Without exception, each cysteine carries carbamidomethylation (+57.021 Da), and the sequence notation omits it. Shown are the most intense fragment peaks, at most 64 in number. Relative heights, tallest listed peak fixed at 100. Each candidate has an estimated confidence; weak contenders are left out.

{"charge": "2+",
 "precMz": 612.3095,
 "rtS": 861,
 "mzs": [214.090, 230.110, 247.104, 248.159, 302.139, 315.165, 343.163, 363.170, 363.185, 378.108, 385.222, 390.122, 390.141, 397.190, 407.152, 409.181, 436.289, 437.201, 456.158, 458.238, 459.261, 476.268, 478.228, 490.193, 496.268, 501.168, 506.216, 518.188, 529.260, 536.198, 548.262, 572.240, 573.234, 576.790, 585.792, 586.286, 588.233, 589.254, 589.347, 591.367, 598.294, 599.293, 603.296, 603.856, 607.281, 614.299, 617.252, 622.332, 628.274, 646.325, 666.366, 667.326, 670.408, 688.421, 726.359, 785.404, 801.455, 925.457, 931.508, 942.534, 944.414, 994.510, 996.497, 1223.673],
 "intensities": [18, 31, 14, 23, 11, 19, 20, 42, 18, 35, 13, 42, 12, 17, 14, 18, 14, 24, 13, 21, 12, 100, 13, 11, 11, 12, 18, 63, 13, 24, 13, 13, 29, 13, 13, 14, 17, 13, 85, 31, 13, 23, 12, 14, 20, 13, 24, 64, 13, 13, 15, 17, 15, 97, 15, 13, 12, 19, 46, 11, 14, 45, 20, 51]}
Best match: EYDQVLIDTK
Probability: 0.99
Mods: none; Molecular formula: C54H86N12O20; Monoisotopic mass: 1222.6081 Da; Precursor error: -3.0 ppm; Matched intensity: 34%; Cleavages seen: 6 of 9; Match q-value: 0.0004; Source protein: Nuclear migration protein NUM1 (NUM1, Q00402); Location: 551-560; Neutral mass: 1222.604 Da; Residues the ladder does not order: E1-Y2, D3-Q4, T9-K10
Fragment annotation:
m/z 476.268: y(4)
m/z 688.421: y(6)
m/z 589.347: y(5)
m/z 518.188: b(4)-H2O
m/z 931.508: y(8)
m/z 617.252: b(5)-H2O
m/z 536.198: b(4)
m/z 248.159: y(2)
m/z 363.185: y(3)
m/z 670.408: y(6)-H2O
m/z 407.152: internal YDQ
m/z 603.296: prec-H2O^2

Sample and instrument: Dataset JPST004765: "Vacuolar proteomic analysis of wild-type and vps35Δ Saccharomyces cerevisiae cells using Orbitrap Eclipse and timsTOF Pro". Source organism: Saccharomyces cerevisiae. The sample: strain: BY4741; material: isolated vacuoles; genotype: wild type; time: stationary phase. The proteins were cleaved with trypsin.